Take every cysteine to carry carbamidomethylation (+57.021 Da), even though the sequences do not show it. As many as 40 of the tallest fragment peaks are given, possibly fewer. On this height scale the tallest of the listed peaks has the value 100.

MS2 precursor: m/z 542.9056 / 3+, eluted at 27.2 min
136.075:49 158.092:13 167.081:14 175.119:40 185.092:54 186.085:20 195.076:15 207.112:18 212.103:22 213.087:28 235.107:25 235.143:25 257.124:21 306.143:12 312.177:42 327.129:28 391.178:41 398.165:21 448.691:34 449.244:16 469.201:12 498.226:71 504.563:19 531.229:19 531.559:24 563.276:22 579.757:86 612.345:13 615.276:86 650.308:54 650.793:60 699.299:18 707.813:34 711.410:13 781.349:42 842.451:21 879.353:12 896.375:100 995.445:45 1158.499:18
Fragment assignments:
175.119  y1
312.177  y2
563.276  y4
650.308  y5
781.349  y6
391.178  y6²⁺
896.375  y7
448.691  y7²⁺
995.445  y8
498.226  y8²⁺
1158.499  y9
579.757  y9²⁺
615.276  y10²⁺
650.793  y11²⁺
707.813  y12²⁺
504.563  y13³⁺
213.087  b2
327.129  b3
398.165  b4
469.201  b5
158.092  y1-NH3
879.353  y7-NH3
699.299  y12-NH3²⁺
195.076  b2-H2O
185.092  a2
186.085  internal NA
207.112  internal AY-CO
212.103  internal PN
235.107  internal AY
257.124  internal NAA
306.143  internal AAY
136.075  immonium Y
Assignment: DPNAAYVN(+0.98)MSNHHR
Conf.: 99%
Competing matches: none found
Modified residues: deamidation on N8
Calculated monoisotopic mass: 1625.7005 Da
Precursor error: -3.4 ppm
Backbone bonds with an ion: 12 of 13
Taxon: Homo sapiens
Order taken from the database: N11-H12

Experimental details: Sampled organism(s): Homo sapiens. Fragmentation | HCD.